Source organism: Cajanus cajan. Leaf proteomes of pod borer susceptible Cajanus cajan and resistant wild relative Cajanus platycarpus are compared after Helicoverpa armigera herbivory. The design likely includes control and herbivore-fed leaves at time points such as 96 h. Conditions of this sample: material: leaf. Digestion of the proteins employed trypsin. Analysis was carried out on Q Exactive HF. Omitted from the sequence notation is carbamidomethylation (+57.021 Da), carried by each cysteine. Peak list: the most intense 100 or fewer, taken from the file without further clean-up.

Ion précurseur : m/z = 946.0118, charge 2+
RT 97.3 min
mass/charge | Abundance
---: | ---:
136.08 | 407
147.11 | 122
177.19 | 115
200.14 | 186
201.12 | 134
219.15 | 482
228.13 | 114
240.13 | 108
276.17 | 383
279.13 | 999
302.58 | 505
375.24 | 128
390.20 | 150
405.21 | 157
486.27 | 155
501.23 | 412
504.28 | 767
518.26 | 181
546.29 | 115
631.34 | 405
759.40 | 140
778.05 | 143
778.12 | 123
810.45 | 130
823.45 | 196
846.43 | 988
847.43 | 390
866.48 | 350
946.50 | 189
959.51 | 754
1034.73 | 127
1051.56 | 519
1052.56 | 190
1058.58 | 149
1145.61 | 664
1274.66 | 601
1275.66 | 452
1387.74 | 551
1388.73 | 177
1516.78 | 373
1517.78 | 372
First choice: VFKEIESVLSQLQQDK - 99%
Calculated mass: 1890.0098 Da; Precursor error: -0.4 ppm; Share of listed intensity explained: 67%; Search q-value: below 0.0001; From protein: DUF1995 domain-containing protein (KK1_003173, A0A151SQA7); Protein's organism: Cajanus cajan
Annotation:
- y1+, 147.11
- int. LS, 201.12
- a2+, 219.15
- int. FK, 276.17
- b3+, 375.24
- y3+, 390.20
- int. FKE, 405.21
- b4-H2O+, 486.27
- y4-NH3+, 501.23
- b4+, 504.28
- y4+, 518.26
- y5+, 631.34
- y6+, 759.40
- y7+, 846.43
- y7+ iso1, 847.43
- y8+, 959.51
- y9+, 1058.58
- y10+, 1145.61
- y11+, 1274.66
- y11+ iso1, 1275.66
- y12+, 1387.74
- y12+ iso1, 1388.73
- y13+, 1516.78
- y13+ iso1, 1517.78